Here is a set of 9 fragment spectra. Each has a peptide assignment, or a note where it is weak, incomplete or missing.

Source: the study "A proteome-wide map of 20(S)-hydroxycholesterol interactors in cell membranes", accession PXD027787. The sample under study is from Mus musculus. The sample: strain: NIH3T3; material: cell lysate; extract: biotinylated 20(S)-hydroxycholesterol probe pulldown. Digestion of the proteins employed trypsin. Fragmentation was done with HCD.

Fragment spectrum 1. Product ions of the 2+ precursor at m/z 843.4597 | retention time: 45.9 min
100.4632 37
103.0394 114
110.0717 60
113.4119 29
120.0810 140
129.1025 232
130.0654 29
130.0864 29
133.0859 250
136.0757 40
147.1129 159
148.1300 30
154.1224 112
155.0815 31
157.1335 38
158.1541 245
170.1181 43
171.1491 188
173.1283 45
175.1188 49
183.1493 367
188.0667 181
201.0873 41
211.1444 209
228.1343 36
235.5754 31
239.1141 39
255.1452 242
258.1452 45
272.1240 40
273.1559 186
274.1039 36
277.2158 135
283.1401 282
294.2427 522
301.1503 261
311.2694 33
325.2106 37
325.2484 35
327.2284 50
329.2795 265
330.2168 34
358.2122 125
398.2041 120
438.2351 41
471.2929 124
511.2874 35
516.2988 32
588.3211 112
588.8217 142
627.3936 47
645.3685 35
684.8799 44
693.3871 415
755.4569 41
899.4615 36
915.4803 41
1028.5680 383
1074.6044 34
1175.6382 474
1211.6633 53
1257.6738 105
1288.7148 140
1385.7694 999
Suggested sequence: (+43.01)-GSIPIFWSQRPNLK
Certainty: fair
Close rivals: none
Observed mass: 1684.905 Da
Assigned peaks:
m/z 1385.7694: y11
m/z 1175.6382: y9
m/z 693.3871: y11^2
m/z 1028.5680: y8
m/z 183.1493: int IP-CO
m/z 283.1401: b3-H2O
m/z 301.1503: b3
m/z 129.1025: y1-H2O
m/z 211.1444: int IP
m/z 273.1559: a3
m/z 188.0667: b2
m/z 147.1129: y1
m/z 588.8217: y9^2+i
m/z 1288.7148: y10
m/z 120.0810: immonium F
m/z 358.2122: int PIF
m/z 471.2929: y4
m/z 398.2041: b4
m/z 588.3211: y9^2
m/z 627.3936: y5
m/z 684.8799: y11-NH3^2
m/z 755.4569: y6
m/z 228.1343: int NL
m/z 511.2874: b5
m/z 130.0864: y1-NH3

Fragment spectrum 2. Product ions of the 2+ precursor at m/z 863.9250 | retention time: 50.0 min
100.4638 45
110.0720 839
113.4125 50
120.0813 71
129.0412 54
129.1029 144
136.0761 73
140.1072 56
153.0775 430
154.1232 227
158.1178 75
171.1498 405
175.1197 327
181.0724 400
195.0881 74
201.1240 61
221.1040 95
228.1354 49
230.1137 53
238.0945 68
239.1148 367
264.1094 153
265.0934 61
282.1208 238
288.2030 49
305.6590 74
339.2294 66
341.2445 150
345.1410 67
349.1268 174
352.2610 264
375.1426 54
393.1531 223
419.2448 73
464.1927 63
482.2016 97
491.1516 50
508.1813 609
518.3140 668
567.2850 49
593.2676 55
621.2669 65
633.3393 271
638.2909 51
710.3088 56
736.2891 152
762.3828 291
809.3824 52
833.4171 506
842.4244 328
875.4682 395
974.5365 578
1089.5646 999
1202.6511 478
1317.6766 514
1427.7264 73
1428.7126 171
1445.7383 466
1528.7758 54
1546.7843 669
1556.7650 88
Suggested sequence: (+43.01)-HTQDIDVIEDVMLR
Certainty: good
Close rivals: none
Molecular formula: C72H119N21O26S; Monoisotopic mass: 1725.8356 Da; Cleavages seen: 13 of 13; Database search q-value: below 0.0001; Source protein: Endonuclease domain-containing 1 protein (Endod1, Q8C522); Observed mass: 1725.835 Da; Order not fixed by the main ion series: none
Assigned peaks:
m/z 1089.5646: y9
m/z 110.0720: immonium H
m/z 1546.7843: y13
m/z 518.3140: y4
m/z 508.1813: b4-NH3
m/z 974.5365: y8
m/z 1317.6766: y11
m/z 1202.6511: y10
m/z 1445.7383: y12
m/z 153.0775: a1
m/z 181.0724: b1
m/z 875.4682: y7
m/z 175.1197: y1
m/z 762.3828: y6
m/z 633.3393: y5
m/z 282.1208: b2
m/z 393.1531: b3-NH3
m/z 1428.7126: y12-NH3
m/z 264.1094: b2-H2O
m/z 736.2891: b6-NH3
m/z 419.2448: y3
m/z 1427.7264: y12-H2O
m/z 345.1410: int TQD
m/z 621.2669: b5-NH3
m/z 1528.7758: y13-H2O
m/z 230.1137: int TQ
m/z 638.2909: b5
m/z 288.2030: y2

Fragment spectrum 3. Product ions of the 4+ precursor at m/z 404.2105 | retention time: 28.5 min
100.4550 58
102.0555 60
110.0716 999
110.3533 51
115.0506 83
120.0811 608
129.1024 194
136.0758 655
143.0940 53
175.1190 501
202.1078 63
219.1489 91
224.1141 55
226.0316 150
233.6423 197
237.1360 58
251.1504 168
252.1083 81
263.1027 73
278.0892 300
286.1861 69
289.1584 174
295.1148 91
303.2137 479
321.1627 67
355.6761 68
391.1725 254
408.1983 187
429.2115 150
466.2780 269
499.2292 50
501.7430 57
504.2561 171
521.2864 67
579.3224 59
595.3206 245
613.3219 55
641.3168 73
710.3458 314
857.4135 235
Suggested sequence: (+43.01)-NHLLHVFDEYKR
Certainty: good
Close rivals: none
Molecular formula: C73H108N22O20; Monoisotopic mass: 1612.8110 Da; Cleavages seen: 9 of 11; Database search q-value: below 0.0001; Source protein: Annexin A4 (Anxa4, P97429); Observed mass: 1612.813 Da; Order not fixed by the main ion series: N1-H2, H5-V6
Assigned peaks:
m/z 110.0716: immonium H
m/z 136.0758: immonium Y
m/z 120.0811: immonium F
m/z 175.1190: y1
m/z 303.2137: y2
m/z 710.3458: y5
m/z 278.0892: b2-NH3
m/z 466.2780: y3
m/z 391.1725: b3-NH3
m/z 595.3206: y4
m/z 857.4135: y6
m/z 233.6423: y3^2
m/z 408.1983: b3
m/z 289.1584: y4-H2O^2
m/z 504.2561: b4-NH3
m/z 251.1504: int HL
m/z 429.2115: y6^2
m/z 295.1148: b2
m/z 263.1027: int FD
m/z 641.3168: b5-NH3
m/z 286.1861: y2-NH3
m/z 355.6761: y5^2
m/z 321.1627: b5-NH3^2
m/z 521.2864: b4
m/z 102.0555: immonium E
m/z 237.1360: int HV
m/z 501.7430: b8-NH3^2
m/z 499.2292: int HVFD

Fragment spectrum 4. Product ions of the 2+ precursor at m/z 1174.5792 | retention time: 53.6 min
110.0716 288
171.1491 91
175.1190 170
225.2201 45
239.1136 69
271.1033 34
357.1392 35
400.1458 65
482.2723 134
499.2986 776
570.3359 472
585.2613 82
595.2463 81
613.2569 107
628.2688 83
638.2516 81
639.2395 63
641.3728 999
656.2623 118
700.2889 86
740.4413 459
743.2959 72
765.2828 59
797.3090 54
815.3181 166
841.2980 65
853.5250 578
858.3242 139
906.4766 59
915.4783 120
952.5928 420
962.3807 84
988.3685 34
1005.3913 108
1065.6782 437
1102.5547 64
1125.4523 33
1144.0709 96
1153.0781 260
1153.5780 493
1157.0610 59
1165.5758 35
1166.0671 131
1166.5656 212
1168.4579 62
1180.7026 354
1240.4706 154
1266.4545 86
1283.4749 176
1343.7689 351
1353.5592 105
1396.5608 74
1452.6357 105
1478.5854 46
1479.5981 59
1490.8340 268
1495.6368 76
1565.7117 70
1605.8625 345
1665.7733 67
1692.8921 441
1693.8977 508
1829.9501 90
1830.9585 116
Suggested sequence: (+43.01)-TGSETHSDFYDIVLVAAPLNR
Certainty: fair
Close rivals: none
Observed mass: 2347.144 Da
Assigned peaks:
m/z 641.3728: y6
m/z 499.2986: y4
m/z 853.5250: y8
m/z 1693.8977: y15+i
m/z 570.3359: y5
m/z 740.4413: y7
m/z 1692.8921: y15
m/z 1065.6782: y10
m/z 952.5928: y9
m/z 1180.7026: y11
m/z 1343.7689: y12
m/z 1605.8625: y14
m/z 110.0716: immonium H
m/z 1490.8340: y13
m/z 1166.5656: prec-NH3^2+i
m/z 1283.4749: b11
m/z 175.1190: y1
m/z 858.3242: b8
m/z 482.2723: y4-NH3
m/z 1166.0671: prec-NH3^2
m/z 915.4783: y16^2
m/z 656.2623: b6
m/z 1830.9585: y16+i
m/z 1005.3913: b9
m/z 1829.9501: y16
m/z 628.2688: a6
m/z 638.2516: b6-H2O
m/z 1495.6368: b13
m/z 1396.5608: b12
m/z 743.2959: b7
m/z 239.1136: int TH
m/z 400.1458: b4-H2O
m/z 1102.5547: y20^2
m/z 1168.4579: b10
m/z 906.4766: y16-H2O^2
m/z 1165.5758: prec-H2O^2
m/z 271.1033: b3-H2O

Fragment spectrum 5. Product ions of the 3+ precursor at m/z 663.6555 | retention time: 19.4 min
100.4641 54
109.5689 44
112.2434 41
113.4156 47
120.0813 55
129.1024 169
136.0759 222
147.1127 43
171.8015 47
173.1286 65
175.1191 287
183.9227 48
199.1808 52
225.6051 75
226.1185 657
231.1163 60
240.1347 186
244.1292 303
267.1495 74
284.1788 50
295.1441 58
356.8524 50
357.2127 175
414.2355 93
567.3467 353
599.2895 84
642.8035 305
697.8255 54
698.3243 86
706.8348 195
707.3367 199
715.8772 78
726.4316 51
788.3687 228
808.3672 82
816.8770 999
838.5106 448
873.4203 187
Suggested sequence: (+43.01)-SLLGYQSGGGSAGEDHVRR
Certainty: tentative
Close rivals: none
Observed mass: 1987.945 Da
Assigned peaks:
m/z 816.8770: y16^2
m/z 226.1185: b2-H2O
m/z 567.3467: y4
m/z 642.8035: y13^2
m/z 244.1292: b2
m/z 175.1191: y1
m/z 788.3687: y15^2
m/z 136.0759: immonium Y
m/z 707.3367: y14^2+i
m/z 706.8348: y14^2
m/z 873.4203: y17^2
m/z 357.2127: b3
m/z 414.2355: b4
m/z 698.3243: y14-NH3^2
m/z 599.2895: y12^2
m/z 808.3672: y16-NH3^2
m/z 697.8255: y14-H2O^2
m/z 284.1788: y4^2

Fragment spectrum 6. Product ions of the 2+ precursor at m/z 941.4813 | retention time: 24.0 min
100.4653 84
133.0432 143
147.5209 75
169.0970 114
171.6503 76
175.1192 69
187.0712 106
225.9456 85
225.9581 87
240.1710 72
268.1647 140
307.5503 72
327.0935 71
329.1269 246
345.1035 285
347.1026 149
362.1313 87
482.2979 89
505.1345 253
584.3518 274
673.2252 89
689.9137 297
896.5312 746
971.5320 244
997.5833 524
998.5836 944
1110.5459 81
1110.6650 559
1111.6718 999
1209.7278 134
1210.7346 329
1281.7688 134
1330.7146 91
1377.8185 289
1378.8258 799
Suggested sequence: (+43.01)-DGEC(+57.02)PAVITPSKPLAQR
Certainty: tentative
Close rivals: none
Observed mass: 1880.948 Da
Assigned peaks:
m/z 896.5312: y8
m/z 1110.6650: y10
m/z 997.5833: y9
m/z 1377.8185: y13
m/z 345.1035: b3
m/z 584.3518: y5
m/z 505.1345: b4
m/z 329.1269: int C(+57.02)PA
m/z 347.1026: int GEC(+57.02)
m/z 133.0432: immonium C(cam)
m/z 268.1647: int PAV
m/z 1209.7278: y11
m/z 673.2252: b6
m/z 482.2979: int PAVIT
m/z 327.0935: b3-H2O
m/z 175.1192: y1

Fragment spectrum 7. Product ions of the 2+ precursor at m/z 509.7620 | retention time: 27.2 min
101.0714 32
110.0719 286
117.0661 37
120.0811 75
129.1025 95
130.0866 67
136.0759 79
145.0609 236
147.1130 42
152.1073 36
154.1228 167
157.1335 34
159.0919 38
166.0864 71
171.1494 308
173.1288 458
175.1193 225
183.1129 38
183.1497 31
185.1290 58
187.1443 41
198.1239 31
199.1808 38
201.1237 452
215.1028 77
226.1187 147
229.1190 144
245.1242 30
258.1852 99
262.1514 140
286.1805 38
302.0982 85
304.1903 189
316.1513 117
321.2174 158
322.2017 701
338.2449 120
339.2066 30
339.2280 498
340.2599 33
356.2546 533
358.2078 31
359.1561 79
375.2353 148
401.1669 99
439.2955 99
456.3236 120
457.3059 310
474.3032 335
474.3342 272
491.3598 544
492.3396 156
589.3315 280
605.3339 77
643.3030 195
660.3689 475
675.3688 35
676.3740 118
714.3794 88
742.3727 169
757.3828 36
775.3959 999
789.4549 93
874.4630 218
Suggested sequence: (+43.01)-TVDADVLSR
Certainty: good
Close rivals: none
Molecular formula: C41H71N13O17; Monoisotopic mass: 1017.5091 Da; Cleavages seen: 8 of 8; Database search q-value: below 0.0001; Source protein: BOS complex subunit NCLN (Ncln, Q8VCM8); Observed mass: 1017.509 Da; Order not fixed by the main ion series: none
Assigned peaks:
m/z 775.3959: y7
m/z 660.3689: y6
m/z 474.3032: y4
m/z 589.3315: y5
m/z 145.0609: b1
m/z 175.1193: y1
m/z 874.4630: y8
m/z 375.2353: y3
m/z 226.1187: b2-H2O
m/z 262.1514: y2
m/z 401.1669: int VDAD
m/z 302.0982: int DAD
m/z 359.1561: b3
m/z 117.0661: a1
m/z 358.2078: y3-NH3
m/z 245.1242: y2-NH3

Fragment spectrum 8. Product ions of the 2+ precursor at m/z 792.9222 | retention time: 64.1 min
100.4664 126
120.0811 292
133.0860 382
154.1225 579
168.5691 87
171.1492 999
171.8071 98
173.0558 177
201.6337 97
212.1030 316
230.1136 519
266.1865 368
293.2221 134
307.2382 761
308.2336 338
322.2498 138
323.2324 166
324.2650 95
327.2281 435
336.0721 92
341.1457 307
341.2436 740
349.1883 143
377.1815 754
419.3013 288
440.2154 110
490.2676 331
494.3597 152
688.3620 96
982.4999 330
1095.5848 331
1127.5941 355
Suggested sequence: (+43.01)-SVFIIFFQGDQLK
Certainty: tentative
Close rivals: none
Observed mass: 1583.830 Da
Assigned peaks:
m/z 377.1815: b3
m/z 230.1136: b2
m/z 490.2676: b4
m/z 1095.5848: y9
m/z 982.4999: y8
m/z 212.1030: b2-H2O
m/z 120.0811: immonium F
m/z 349.1883: a3
m/z 688.3620: y6

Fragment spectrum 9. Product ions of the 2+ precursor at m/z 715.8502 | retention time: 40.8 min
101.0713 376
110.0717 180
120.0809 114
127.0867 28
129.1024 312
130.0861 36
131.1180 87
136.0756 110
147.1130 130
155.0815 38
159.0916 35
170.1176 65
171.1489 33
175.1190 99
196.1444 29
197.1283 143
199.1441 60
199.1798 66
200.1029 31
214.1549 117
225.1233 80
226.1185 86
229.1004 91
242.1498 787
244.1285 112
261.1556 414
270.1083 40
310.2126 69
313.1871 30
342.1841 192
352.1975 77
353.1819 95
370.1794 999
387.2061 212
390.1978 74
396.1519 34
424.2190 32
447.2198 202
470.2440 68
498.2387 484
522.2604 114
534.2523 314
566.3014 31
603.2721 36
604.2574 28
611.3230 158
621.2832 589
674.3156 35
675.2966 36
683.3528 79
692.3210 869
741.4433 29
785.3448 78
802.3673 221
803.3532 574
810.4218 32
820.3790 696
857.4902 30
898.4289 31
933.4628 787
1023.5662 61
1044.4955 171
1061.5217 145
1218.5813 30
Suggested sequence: C(+39.99)LLQIQASSGENK
Certainty: fair
Close rivals: none
Observed mass: 1429.686 Da
Assigned peaks:
m/z 370.1794: b3
m/z 692.3210: y7
m/z 242.1498: int LQ
m/z 933.4628: y9
m/z 820.3790: y8
m/z 621.2832: y6
m/z 803.3532: y8-NH3
m/z 498.2387: b4
m/z 261.1556: y2
m/z 101.0713: immonium Q
m/z 534.2523: y5
m/z 129.1024: y1-H2O
m/z 802.3673: y8-H2O
m/z 447.2198: y4
m/z 342.1841: a3
m/z 1044.4955: y10-NH3
m/z 611.3230: b5
m/z 1061.5217: y10
m/z 147.1130: y1
m/z 214.1549: int LQ-CO
m/z 522.2604: y10-H2O^2
m/z 244.1285: y2-NH3
m/z 229.1004: a2
m/z 390.1978: y3
m/z 470.2440: a4
m/z 675.2966: y7-NH3
m/z 130.0861: y1-NH3
m/z 603.2721: y6-H2O
m/z 674.3156: y7-H2O
m/z 810.4218: b7
m/z 200.1029: int QA
m/z 313.1871: int IQA
m/z 604.2574: y6-NH3